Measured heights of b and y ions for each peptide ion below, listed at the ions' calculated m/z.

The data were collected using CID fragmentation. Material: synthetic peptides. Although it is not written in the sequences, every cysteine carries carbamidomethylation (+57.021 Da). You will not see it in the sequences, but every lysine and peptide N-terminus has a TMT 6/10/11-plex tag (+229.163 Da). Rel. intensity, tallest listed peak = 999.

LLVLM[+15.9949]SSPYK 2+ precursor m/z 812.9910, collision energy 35
343.254 300 b1
376.276 320 y1
456.338 579 b2
535.791 30 y7++
539.339 110 y2
555.407 729 b3
636.392 999 y3
641.868 20 y9++
668.491 699 b4
723.424 400 y4
815.526 20 b5
902.558 160 b6
957.491 210 y6
989.590 270 b7
1070.575 400 y7
1086.643 10 b8
1169.644 230 y8
1249.706 110 b9
1282.728 200 y9

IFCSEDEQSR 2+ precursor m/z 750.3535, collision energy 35
262.151 10 y2
343.254 250 b1
390.210 180 y3
425.680 10 y7++
490.323 150 b2
519.252 949 y4
634.279 190 y5
650.353 120 b3
737.385 50 b4
763.322 20 y6
850.354 120 y7
866.428 240 b5
981.455 999 b6
1010.384 150 y8
1110.497 270 b7
1157.453 539 y9
1238.556 90 b8
1325.588 60 b9

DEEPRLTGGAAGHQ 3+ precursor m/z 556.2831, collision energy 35
284.135 20 y2
341.157 20 y3
345.197 60 b1
412.194 20 y4
428.722 30 b5++
474.240 70 b2
532.783 639 y11++
535.788 10 b7++
597.274 40 y7
603.282 679 b3
628.328 70 b10++
661.826 80 y13++
663.846 150 b11++
692.357 999 b12++
698.322 10 y8
760.886 649 b13++
811.406 10 y9

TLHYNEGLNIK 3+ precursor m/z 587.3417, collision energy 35
291.184 100 b3++
331.218 37 b1
358.747 50 y4++
372.716 50 b4++
376.276 999 y1
387.258 12 y5++
429.737 362 b5++
444.302 75 b2
451.779 12 y6++
489.360 562 y2
494.258 587 b6++
508.801 25 y7++
522.769 974 b7++
579.311 699 b8++
603.403 699 y3
636.333 762 b9++
658.862 100 y9++
692.875 637 b10++
715.404 87 y10++
716.487 300 y4
744.424 62 b4
773.508 225 y5
858.467 50 b5
902.551 62 y6
987.510 25 b6
1016.594 50 y7
1157.615 37 b8

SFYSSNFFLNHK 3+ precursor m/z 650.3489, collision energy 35
257.171 140 y2++
317.202 20 b1
370.734 120 y4++
376.276 649 y1
444.269 100 y5++
464.271 70 b2
513.335 669 y2
517.803 90 y6++
574.824 30 y7++
618.340 40 y8++
627.334 999 b3
661.856 60 y9++
714.366 160 b4
740.462 400 y4
743.388 50 y10++
787.385 250 b11++
801.398 100 b5
816.922 70 y11++
887.530 250 y5
915.441 609 b6
1034.599 50 y6
1062.509 470 b7
1209.578 230 b8
1322.662 120 b9
1436.705 100 b10

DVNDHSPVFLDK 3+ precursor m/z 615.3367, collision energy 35
345.197 60 b1
376.276 310 y1
405.701 360 b5++
444.266 10 b2
449.217 999 b6++
474.292 519 y6++
491.303 450 y2
517.808 210 y7++
547.277 529 b8++
558.308 30 b3
586.337 90 y8++
604.387 490 y3
620.812 130 b9++
673.335 280 b4
677.354 190 b10++
750.406 50 y11++
751.455 589 y4
810.394 190 b5
850.524 80 y5
897.426 450 b6
947.576 609 y6
1034.608 60 y7

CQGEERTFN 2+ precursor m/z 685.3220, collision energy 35
280.129 30 y2
390.201 150 b1
426.696 70 y7++
490.725 50 y8++
495.237 360 b6++
518.259 150 b2
537.278 320 y4
545.761 210 b7++
575.281 120 b3
619.295 639 b8++
666.321 559 y5
704.323 999 b4
795.363 20 y6
833.366 390 b5
852.385 110 y7
980.443 80 y8
989.467 10 b6

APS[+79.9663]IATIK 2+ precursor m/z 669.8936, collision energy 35
301.207 719 b1
331.226 40 y4++
376.276 759 y1
387.768 10 y5++
398.260 40 b2
471.267 90 y6++
489.360 470 y2
519.794 60 y7++
565.258 110 b3
590.407 320 y3
661.445 999 y4
678.343 20 b4
749.380 170 b5
774.529 460 y5
850.427 70 b6
941.527 410 y6
963.511 140 b7
1038.580 410 y7

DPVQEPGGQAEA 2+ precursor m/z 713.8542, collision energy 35
290.135 20 y3
345.197 80 b1
418.193 10 y4
541.318 260 b3
629.289 619 y7
669.377 659 b4
758.332 160 y8
798.419 999 b5
886.390 160 y9
895.472 10 b6
952.494 30 b7
1009.515 30 b8
1082.511 70 y11
1137.574 110 b9
1208.611 70 b10

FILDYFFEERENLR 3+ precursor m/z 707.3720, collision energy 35
288.203 40 y2
344.198 210 y5++
377.239 170 b1
402.246 130 y3
408.720 350 y6++
473.241 20 y7++
490.323 180 b2
531.289 120 y4
546.775 50 y8++
603.407 120 b3
620.309 80 y9++
687.390 130 y5
718.434 999 b4
759.355 70 y11++
795.414 110 b10++
815.897 150 y12++
816.432 140 y6
859.935 170 b11++
872.439 310 y13++
881.497 310 b5
916.956 390 b12++
973.498 190 b13++
1028.565 220 b6
1092.543 20 y8
1175.634 30 b7
1304.676 90 b8
1433.719 40 b9

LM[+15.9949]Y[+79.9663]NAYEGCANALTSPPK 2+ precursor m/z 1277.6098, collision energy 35
376.276 230 y1
473.328 180 y2
490.290 20 b2
570.381 999 y3
657.413 350 y4
672.861 10 y11++
733.319 30 b3
758.461 250 y5
847.362 60 b4
854.432 60 y14++
871.545 160 y6
918.399 90 b5
942.582 100 y7
1032.969 20 y16++
1056.625 100 y8
1081.463 120 b6
1106.486 30 y17++
1127.662 110 y9
1210.505 370 b7
1267.527 20 b8
1287.693 20 y10
1344.714 230 y11
1427.557 50 b9
1473.757 100 y12
1498.594 50 b10
1612.637 80 b11
1636.820 60 y13
1683.675 80 b12
1707.857 30 y14
1796.759 150 b13
1821.900 30 y15
1897.806 10 b14
1984.838 40 b15

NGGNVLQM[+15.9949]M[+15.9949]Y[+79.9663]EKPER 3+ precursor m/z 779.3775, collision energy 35
379.740 30 y4++
401.214 20 y3
572.299 10 b4
671.367 30 b5
712.811 10 y8++
758.472 999 y4
784.451 10 b6
833.383 10 y10++
912.510 20 b7
968.459 30 b12++
1059.545 30 b8
1081.507 20 b14++

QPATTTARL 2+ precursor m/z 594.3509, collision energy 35
230.648 150 y4++
358.229 500 b1
359.240 80 y3
455.282 10 b2
460.288 10 y4
526.319 50 b3
528.804 220 b8++
561.336 40 y5
627.366 50 b4
662.383 20 y6
728.414 50 b5
733.420 20 y7
829.462 60 b6
830.473 999 y8
900.499 60 b7

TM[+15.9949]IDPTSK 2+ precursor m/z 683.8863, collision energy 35
331.218 30 b1
376.276 30 y1
463.308 30 y2
478.253 20 b2
564.355 20 y3
591.337 30 b3
661.408 999 y4
706.364 480 b4
776.435 60 y5
889.519 30 y6
991.497 10 b7
1036.555 20 y7